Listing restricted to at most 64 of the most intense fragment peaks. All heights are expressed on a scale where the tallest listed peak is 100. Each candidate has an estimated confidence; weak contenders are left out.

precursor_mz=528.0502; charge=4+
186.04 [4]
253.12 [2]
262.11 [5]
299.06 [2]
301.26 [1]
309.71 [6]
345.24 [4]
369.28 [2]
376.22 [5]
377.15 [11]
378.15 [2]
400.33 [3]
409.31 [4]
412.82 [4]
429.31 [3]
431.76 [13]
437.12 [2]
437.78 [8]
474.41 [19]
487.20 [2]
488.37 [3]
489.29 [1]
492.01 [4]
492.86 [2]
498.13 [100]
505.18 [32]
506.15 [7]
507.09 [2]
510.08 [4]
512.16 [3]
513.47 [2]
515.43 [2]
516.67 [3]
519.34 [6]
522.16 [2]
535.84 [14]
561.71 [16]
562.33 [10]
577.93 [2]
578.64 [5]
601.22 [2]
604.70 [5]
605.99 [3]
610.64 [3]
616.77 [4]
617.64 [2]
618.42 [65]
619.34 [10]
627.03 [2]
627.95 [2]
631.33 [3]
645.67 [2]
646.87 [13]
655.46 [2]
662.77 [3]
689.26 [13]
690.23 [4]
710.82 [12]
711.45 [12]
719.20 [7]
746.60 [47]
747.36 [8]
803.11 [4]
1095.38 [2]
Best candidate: K(tmt)LMHQAALLGQALQDSR
Posterior probability: 0.90
Alternatives: (tmt)-KLMHQAALLGQALQDSR, 0.05
PTMs: a TMT 6/10/11-plex tag on K1
Formula: C88[13C]4H158N27[15N]O26S
Calculated monoisotopic mass: 2108.1727 Da
Error: -0.5 ppm
Share of listed intensity explained: 73%
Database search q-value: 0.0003
What each peak is (top candidate): 262.11 [y2], 377.15 [y3], 505.18 [y4], 309.71 [y5++], 689.26 [y6], 345.24 [y6++], 409.31 [y7++], 437.78 [y8++], 561.71 [b8++], 646.87 [b10++], 431.76 [b10+++], 710.82 [b11++], 474.41 [b11+++], 746.60 [b12++], 498.13 [b12+++], 803.11 [b13++], 535.84 [b13+++], 618.42 [b9++ or y5], 378.15 [y3 M+1], 506.15 [y4 M+1], 690.23 [y6 M+1]

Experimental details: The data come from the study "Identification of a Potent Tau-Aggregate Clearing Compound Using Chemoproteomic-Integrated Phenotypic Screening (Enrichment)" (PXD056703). Material from Homo sapiens was analysed. Sample details: strain: SH-SY5Y; material: cell lysate; extract: streptavidin enrichment of probe-labelled proteins. Protein cleavage by trypsin. The fragmentation method was CID, and the measurements were made on Orbitrap Fusion Lumos. MS2 resolution: low (0.5 m/z tolerance).